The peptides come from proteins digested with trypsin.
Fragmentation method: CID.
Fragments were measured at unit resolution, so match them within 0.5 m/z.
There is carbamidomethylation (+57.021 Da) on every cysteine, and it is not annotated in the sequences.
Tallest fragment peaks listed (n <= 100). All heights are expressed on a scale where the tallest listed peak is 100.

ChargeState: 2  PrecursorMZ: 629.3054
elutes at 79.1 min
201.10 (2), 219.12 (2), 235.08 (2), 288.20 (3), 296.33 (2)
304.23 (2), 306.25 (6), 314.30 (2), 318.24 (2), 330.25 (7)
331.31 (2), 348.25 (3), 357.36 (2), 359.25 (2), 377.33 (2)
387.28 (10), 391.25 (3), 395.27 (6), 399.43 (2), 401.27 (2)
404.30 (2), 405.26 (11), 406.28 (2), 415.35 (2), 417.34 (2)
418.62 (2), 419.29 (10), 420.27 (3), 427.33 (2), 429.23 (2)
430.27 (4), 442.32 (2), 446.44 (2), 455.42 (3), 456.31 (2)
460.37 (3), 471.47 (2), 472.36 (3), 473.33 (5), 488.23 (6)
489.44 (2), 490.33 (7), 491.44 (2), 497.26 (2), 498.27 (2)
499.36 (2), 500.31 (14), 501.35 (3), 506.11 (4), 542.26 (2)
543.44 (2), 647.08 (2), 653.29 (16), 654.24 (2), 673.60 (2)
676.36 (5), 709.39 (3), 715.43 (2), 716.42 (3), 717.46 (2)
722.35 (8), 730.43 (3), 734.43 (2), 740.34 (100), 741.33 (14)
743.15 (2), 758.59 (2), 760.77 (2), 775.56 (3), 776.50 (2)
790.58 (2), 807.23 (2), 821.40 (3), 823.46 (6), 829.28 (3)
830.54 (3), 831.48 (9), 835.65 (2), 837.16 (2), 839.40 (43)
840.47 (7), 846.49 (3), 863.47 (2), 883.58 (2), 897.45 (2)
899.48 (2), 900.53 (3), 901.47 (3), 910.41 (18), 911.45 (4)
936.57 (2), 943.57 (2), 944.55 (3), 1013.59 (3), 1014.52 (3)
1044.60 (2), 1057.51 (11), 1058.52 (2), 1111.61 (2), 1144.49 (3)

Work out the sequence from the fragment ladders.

For the precursor at m/z 629.3054 in charge state 2+, the neutral mass is 1256.596 Da.

Reading from the C-terminal end, the y series starts at water plus a proton (19.018):
y 395.27: +376.25 = an unresolved gap
y 653.29: +258.02 = tentatively E + E
y 740.34: +87.05 = S
y 839.40: +99.06 = V
y 910.41: +71.01 = A
y 1057.51: +147.10 = F
y 1144.49: +86.98 = S
Final y -> MH+: 113.11 = L/I

b series | from N-terminus | start H+ (1.007):
b2 201.10: +200.09 = a mass that would fit A + E, or L/I + S, or T + V
b3 348.25: +147.15 = F
b4 419.29: +71.04 = A
b 1111.61: +692.32 = an unresolved gap
Taking water and the last b ion from MH+ leaves 127.98 = K/Q

From b 1111.61, y 395.27 and the neutral mass: 248.27 = a mass that would fit F + T, or M(+15.99) + T

Putting the steps together: LSFAVS[258.02][248.27](K/Q). This is not a full sequence. I and L are not distinguished.

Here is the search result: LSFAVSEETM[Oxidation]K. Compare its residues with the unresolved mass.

258.02: EE, 258.085 by calculation
248.27: TM[Oxidation], 248.083 by calculation
Whole peptide: calculated 1256.596 Da, measured 1256.596.

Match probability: 0.99
Peak labels:
mz,ion
395.27,y3
653.29,y5
740.34,y6
839.40,y7
910.41,y8
1057.51,y9
1144.49,y10
201.10,b2
348.25,b3
419.29,b4
1111.61,b10
722.35,y6-H2O
821.40,y7-H2O
330.25,b3-H2O
401.27,b4-H2O
500.31,b5-H2O
716.42,b7-H2O
391.25,a4
490.33,a5
501.35,b5-H2O isotope
654.24,y5 isotope
741.33,y6 isotope
840.47,y7 isotope
911.45,y8 isotope
1058.52,y9 isotope